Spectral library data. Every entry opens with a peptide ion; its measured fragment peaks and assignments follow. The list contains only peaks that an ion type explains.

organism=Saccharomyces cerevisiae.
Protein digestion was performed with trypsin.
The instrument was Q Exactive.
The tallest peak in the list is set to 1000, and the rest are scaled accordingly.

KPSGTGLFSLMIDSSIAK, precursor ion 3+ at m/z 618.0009
#1 (129.101,509) <y1-H2O>
#2 (130.085,94) <y1-NH3>
#3 (147.113,139) <y1>
#4 (201.122,169) <y2-NH3>
#5 (218.149,125) <y2>
#6 (505.296,384) <y5>
#7 (528.277,106) <b6>
#8 (620.315,1000) <y6>
#9 (641.359,366) <b7>
#10 (733.409,900) <y7>
#11 (788.425,151) <b8>
#12 (857.450,363) <b9-H2O>
#13 (864.447,747) <y8>
#14 (875.455,368) <b9>
#15 (988.543,490) <b10>
ID confidence: near certain

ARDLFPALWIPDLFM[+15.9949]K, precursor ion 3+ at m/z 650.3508
#1 (147.112,82) <y1>
#2 (159.091,1000) <imm W>
#3 (201.123,70) <int(DL-CO)>
#4 (229.117,44) <int(DL)>
#5 (230.150,49) <y2-CH4SO>
#6 (233.164,67) <int(LF-CO)>
#7 (261.158,41) <int(LF)>
#8 (272.175,68) <int(LW-CO)>
#9 (294.147,85) <y2>
#10 (300.169,46) <int(LW)>
#11 (326.169,177) <int(IPD)>
#12 (377.215,46) <y3-CH4SO>
#13 (383.694,76) <y6^2>
#14 (441.216,64) <y3>
#15 (490.301,91) <y4-CH4SO>
#16 (554.299,73) <y4>
#17 (603.322,254) <b5>
#18 (605.323,58) <y5-CH4SO>
#19 (620.275,49) <int(PDLFM[+15.9949])>
#20 (702.380,533) <y6-CH4SO>
#21 (766.376,918) <y6>
#22 (771.415,518) <b7>
#23 (856.497,336) <a8>
#24 (879.471,75) <y7>
#25 (884.496,897) <b8>
#26 (1042.579,222) <a9>
#27 (1070.577,372) <b9>
ID confidence: near certain

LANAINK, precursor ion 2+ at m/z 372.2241
#1 (84.081,210) <imm K-NH3>
#2 (86.097,1000) <imm L/I>
#3 (87.056,40) <imm N>
#4 (101.107,14) <imm K>
#5 (129.102,292) <y1-H2O>
#6 (130.086,66) <y1-NH3>
#7 (147.112,123) <y1>
#8 (157.133,219) <a2>
#9 (185.128,104) <b2>
#10 (244.128,53) <y2-NH3>
#11 (257.123,60) <int(ANA)>
#12 (261.154,251) <y2>
#13 (299.170,36) <b3>
#14 (370.207,16) <b4>
#15 (374.237,80) <y3>
#16 (445.275,40) <y4>
#17 (542.292,17) <y5-NH3>
#18 (559.316,113) <y5>
#19 (630.356,115) <y6>
ID confidence: near certain

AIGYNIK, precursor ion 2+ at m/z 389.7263
#1 (84.081,623) <imm K-NH3>
#2 (86.097,1000) <imm L/I>
#3 (87.056,200) <imm N>
#4 (101.108,33) <imm K>
#5 (129.102,417) <y1-H2O>
#6 (130.086,106) <y1-NH3>
#7 (136.075,58) <imm Y>
#8 (147.113,158) <y1>
#9 (157.133,817) <a2>
#10 (185.128,109) <b2>
#11 (193.096,42) <int(GY-CO)>
#12 (221.092,65) <int(GY)>
#13 (242.150,32) <b3>
#14 (260.196,68) <y2>
#15 (335.134,248) <int(GYN)>
#16 (357.212,26) <y3-NH3>
#17 (374.239,69) <y3>
#18 (448.216,32) <int(IGYN)>
#19 (594.324,353) <y5>
ID confidence: very likely